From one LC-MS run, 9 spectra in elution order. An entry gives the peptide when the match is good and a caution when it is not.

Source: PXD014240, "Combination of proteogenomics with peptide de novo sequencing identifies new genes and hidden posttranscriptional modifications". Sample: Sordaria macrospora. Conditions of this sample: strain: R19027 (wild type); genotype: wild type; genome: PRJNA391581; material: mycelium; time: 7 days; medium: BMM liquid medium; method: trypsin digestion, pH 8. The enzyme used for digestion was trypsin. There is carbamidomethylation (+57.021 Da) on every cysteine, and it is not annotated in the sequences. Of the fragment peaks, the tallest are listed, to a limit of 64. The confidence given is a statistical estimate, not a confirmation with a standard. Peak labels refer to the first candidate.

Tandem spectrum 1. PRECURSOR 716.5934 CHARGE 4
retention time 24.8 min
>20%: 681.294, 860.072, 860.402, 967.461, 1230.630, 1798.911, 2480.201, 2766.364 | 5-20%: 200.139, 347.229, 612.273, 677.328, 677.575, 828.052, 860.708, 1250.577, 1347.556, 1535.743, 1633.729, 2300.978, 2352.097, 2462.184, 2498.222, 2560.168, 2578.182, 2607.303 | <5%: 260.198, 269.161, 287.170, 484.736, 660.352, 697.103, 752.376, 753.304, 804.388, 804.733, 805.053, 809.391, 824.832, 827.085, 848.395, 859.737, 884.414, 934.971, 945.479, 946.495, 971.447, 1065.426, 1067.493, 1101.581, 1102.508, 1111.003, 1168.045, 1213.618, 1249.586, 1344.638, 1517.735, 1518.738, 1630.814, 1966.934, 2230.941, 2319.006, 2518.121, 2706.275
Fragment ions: 260.20: y2 +LK, 347.23: y3 +S, 660.35: y6 +PSE, 945.48: y9 +PST, 1101.58: y10 +R, 1230.63: y11 +E, 1517.74: y14 +TAD, 1630.81: y15 +L, 1798.91: y17 +PA, 859.74: y24+++, 287.17: b3 +SAK, 1065.43: b10, 1633.73: b16, 1102.51: b21++, 1213.62: y11-NH3, 2560.17: y24-NH3, 2607.30: y25-H3PO4, 1344.64: y25-NH3++, 269.16: b3-H2O, 967.46: b10-H3PO4, 1535.74: b16-H3PO4, 1250.58: b24-NH3++, 612.27: int. PEGGRD, 1518.74: y14 isotope
Ranked matches:
  SAKPEGGRDS(+79.97)PALTADERPSTPSESLK - moderate
  S(+79.97)AKPEGGRDSPALTADERPSTPSESLK - very low
Observed mass: 2862.344 Da

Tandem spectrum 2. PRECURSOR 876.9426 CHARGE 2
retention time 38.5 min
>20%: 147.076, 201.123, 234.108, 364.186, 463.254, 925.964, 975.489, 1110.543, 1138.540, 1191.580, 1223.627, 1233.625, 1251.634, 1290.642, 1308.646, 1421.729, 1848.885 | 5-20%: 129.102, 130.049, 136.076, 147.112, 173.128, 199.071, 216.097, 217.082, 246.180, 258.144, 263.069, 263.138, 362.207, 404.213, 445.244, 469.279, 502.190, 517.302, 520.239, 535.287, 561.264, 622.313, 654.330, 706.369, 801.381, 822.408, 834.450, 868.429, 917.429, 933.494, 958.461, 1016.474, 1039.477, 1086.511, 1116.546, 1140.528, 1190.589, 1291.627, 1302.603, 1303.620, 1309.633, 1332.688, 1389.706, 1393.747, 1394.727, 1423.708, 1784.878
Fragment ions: 147.11: y1 +K, 535.29: y4 +PYQ, 622.31: y5 +S, 975.49: y9, 1191.58: y11 +SQ(+0.98), 1290.64: y12 +V, 1389.71: y13 +V, 201.12: b2 +TV, 364.19: b3 +Y, 463.25: b4 +V, 129.10: y1-H2O, 258.14: y2-NH3, 958.46: y9-NH3, 1086.51: y10-H2O, 445.24: b4-H2O, 173.13: a2, 868.43: precursor-NH3++, 362.21: int. VYV, 136.08: imm(Y)
Ranked matches:
  TVYVVSQ(+0.98)PGAQSPYQK - high
Explained intensity: 28% | Backbone bonds with an ion: 8 of 15 | Observed mass: 1751.871 Da

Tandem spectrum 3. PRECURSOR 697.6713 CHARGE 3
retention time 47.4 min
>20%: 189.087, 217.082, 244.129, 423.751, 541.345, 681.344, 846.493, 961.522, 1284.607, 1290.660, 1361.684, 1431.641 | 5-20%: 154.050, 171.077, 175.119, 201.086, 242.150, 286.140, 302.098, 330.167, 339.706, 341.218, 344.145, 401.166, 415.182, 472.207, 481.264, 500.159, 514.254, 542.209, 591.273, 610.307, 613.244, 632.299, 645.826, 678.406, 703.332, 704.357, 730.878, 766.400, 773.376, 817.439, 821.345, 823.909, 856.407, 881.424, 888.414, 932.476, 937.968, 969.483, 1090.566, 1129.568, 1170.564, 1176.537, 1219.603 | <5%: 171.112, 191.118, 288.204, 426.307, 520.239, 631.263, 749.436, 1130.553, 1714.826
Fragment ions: 175.12: y1 +R, 288.20: y2 +L, 541.35: y5 +PGV, 678.41: y6 +H, 339.71: y6++, 749.44: y7 +A, 846.49: y8 +P, 423.75: y8++, 961.52: y9 +D, 481.26: y9++, 1090.57: y10 +E, 1219.60: y11 +E, 610.31: y11++, 645.83: y12++ +A, 1361.68: y13 +A, 681.34: y13++, 730.88: y14++ +V, 766.40: y15++ +A, 823.91: y16++ +D, 881.42: y17++ +D, 937.97: y18++ +I, 217.08: b2 +SE, 330.17: b3 +I, 631.26: b6 +DDA, 542.21: b5-H2O, 613.24: b6-H2O, 189.09: a2, 171.11: int. AV, 201.09: int. AE, 242.15: int. AVA, 286.14: int. DAV, 302.10: int. DDA, 344.15: int. IDD, 401.17: int. DDAV, 415.18: int. IDDA
Ranked matches:
  SEIDDAVAAEEDPAHPGVLR - very high
Explained intensity: 65% | Backbone bonds with an ion: 16 of 19 | Observed mass: 2089.992 Da | Specificity: one end was not made by the enzyme

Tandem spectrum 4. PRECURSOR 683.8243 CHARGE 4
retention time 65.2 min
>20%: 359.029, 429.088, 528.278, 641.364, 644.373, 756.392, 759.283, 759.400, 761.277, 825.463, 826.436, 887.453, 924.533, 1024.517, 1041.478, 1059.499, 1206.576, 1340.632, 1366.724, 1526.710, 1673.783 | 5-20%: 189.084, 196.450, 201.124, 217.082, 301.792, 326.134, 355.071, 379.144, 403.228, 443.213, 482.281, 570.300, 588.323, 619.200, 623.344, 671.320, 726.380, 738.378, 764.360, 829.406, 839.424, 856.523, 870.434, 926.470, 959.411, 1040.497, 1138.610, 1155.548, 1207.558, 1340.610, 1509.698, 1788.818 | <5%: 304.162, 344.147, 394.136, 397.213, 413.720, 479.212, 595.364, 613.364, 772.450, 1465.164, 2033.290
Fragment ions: 304.16: y2 +ER, 403.23: y3 +V, 644.37: y6 +GAI, 759.40: y7 +N(+0.98), 887.45: y8 +Q, 1024.52: y9 +H, 1155.55: y10 +M, 1340.63: y12 +GQ, 1526.71: y13 +W, 1673.78: y14 +F, 1788.82: y15 +D, 528.28: b4, 641.36: b5 +L, 756.39: b6 +D, 1059.50: b9 +TSD, 1206.58: b10 +F, 870.43: y8-NH3, 1509.70: y13-NH3, 623.34: b5-H2O, 738.38: b6-H2O, 839.42: b7-H2O, 926.47: b8-H2O, 1041.48: b9-H2O, 613.36: a5, 217.08: int. DT
Ranked matches:
  ERELLDTSDFWGQMHQN(+0.98)GAIVER - very high
Explained intensity: 61% | Backbone bonds with an ion: 14 of 22 | Observed mass: 2731.268 Da

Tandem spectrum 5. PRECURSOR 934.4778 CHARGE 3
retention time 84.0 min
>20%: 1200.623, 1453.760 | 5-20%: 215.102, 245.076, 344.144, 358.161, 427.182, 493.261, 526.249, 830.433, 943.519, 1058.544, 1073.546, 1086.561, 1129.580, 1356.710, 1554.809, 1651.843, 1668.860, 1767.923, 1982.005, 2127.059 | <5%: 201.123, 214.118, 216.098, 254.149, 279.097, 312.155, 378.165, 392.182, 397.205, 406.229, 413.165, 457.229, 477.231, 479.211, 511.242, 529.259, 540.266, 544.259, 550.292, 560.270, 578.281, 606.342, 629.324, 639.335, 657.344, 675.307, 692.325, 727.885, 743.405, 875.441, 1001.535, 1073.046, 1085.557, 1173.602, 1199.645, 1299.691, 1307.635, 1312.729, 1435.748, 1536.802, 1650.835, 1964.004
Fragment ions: 406.23: y4, 493.26: y5 +S, 606.34: y6 +I, 743.41: y7 +H, 830.43: y8 +S, 943.52: y9 +L, 1058.54: y10 +D, 1129.58: y11 +A, 1200.62: y12 +A, 1299.69: y13 +V, 1356.71: y14 +G, 1453.76: y15 +P, 1554.81: y16 +T, 1668.86: y17 +N, 1767.92: y18 +V, 1982.01: y20 +DV, 1073.05: y21++ +Y, 215.10: b2 +VD, 344.14: b3 +E, 457.23: b4 +L, 544.26: b5 +S, 657.34: b6 +L, 201.12: y2-NH3, 1435.75: y15-H2O, 1536.80: y16-H2O, 1650.84: y17-H2O, 1651.84: y17-NH3, 1964.00: y20-H2O, 2127.06: y21-H2O, 526.25: b5-H2O, 639.34: b6-H2O, 214.12: int. VN, 216.10: int. NT, 245.08: int. DE, 254.15: int. PGV, 279.10: int. YD, 358.16: int. DEL, 378.17: int. YDV, 392.18: int. LYD, 477.23: int. YDVV, 479.21: int. SLYD
Ranked matches:
  VDELSLYDVVNTPGVAADLSHISSTAK - very high
Explained intensity: 80% | Backbone bonds with an ion: 21 of 26 | Observed mass: 2800.412 Da | Specificity: one end was not made by the enzyme

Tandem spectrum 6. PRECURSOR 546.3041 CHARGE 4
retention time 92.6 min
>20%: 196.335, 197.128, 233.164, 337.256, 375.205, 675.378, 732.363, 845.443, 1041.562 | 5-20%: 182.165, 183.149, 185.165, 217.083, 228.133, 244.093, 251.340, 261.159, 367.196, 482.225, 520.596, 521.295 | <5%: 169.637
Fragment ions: 367.20: y3 +GYK, 482.23: y4 +N(+0.98), 732.36: y6 +HL, 845.44: y7 +L, 1041.56: y9 +PV, 521.30: y9++, 261.16: b2 +FL, 375.21: b3 +N, 233.16: a2, 197.13: int. PV, 217.08: int. TD, 228.13: int. LN, 244.09: int. DGA, 675.38: int. PVLHLN(+0.98)
Ranked matches:
  FLNPITDGAVLPVLHLN(+0.98)GYK - high
Explained intensity: 71% | Backbone bonds with an ion: 7 of 19 | Observed mass: 2181.187 Da

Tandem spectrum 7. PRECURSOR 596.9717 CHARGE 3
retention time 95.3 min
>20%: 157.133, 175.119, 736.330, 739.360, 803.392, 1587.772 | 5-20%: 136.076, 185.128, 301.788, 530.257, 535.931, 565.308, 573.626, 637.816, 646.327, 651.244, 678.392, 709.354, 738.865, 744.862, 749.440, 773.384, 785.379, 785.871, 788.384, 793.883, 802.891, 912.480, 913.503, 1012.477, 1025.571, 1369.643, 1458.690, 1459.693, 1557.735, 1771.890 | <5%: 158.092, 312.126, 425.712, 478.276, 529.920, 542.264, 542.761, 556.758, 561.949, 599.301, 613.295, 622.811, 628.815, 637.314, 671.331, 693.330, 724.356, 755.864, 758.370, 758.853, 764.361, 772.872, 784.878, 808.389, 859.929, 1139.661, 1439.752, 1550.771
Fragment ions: 175.12: y1 +R, 478.28: y4 +GFV, 565.31: y5 +S, 678.39: y6 +L, 749.44: y7 +A, 912.48: y8 +Y, 1025.57: y9 +I, 738.87: y13++, 802.89: y14++ +Q, 185.13: b2 +AI, 651.24: b6, 158.09: y1-NH3, 1458.69: y13-H2O, 1459.69: y13-NH3, 1587.77: y14-NH3, 793.88: y14-H2O++, 157.13: a2, 136.08: imm(Y)
Ranked matches:
  AIQGENIIYALSGFVR with a calcium ion in place of two protons (+37.947 Da); the site is not settled - high
Observed mass: 1787.893 Da

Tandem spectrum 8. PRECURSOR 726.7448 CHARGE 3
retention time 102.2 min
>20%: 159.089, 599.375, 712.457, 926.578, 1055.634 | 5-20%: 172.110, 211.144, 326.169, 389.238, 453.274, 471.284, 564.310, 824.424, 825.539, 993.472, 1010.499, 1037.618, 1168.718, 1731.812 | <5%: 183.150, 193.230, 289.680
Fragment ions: 389.24: y3 +LEK, 599.38: y5 +PL, 712.46: y6 +L, 825.54: y7 +L, 926.58: y8 +T, 1055.63: y9 +E, 1168.72: y10 +I, 824.42: b8, 1010.50: b9 +W, 1037.62: y9-H2O, 564.31: b6-NH3, 993.47: b9-NH3, 172.11: a2, 183.15: int. LP-CO, 211.14: int. LP, 159.09: imm(W)
Ranked matches:
  QAGKPVDQWIETLLPLLEK - high
Explained intensity: 91% | Backbone bonds with an ion: 8 of 18 | Observed mass: 2177.213 Da | Specificity: one end was not made by the enzyme

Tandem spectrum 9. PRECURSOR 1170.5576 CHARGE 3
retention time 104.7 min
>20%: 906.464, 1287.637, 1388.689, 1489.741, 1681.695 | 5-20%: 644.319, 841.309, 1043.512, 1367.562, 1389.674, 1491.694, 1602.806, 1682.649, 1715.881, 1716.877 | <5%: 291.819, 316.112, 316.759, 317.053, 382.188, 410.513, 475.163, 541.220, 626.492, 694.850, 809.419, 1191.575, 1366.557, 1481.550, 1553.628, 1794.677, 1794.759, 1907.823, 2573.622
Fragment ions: 809.42: y7, 906.46: y8 +P, 1043.51: y9 +H, 1287.64: y11 +PF, 644.32: y11++, 1388.69: y12 +T, 694.85: y12++, 1489.74: y13 +T, 1602.81: y14 +I, 1715.88: y15 +I, 1366.56: b12, 1681.70: b15 +DAE, 1794.76: b16 +I, 1907.82: b17 +I, 316.11: int. EDA, 382.19: int. PFH, 1367.56: b12 isotope, 1716.88: y15 isotope
Ranked matches:
  DGEN(+0.98)STFDKELEDAEIIITTPFHPGYLTAER - moderate
Observed mass: 3508.651 Da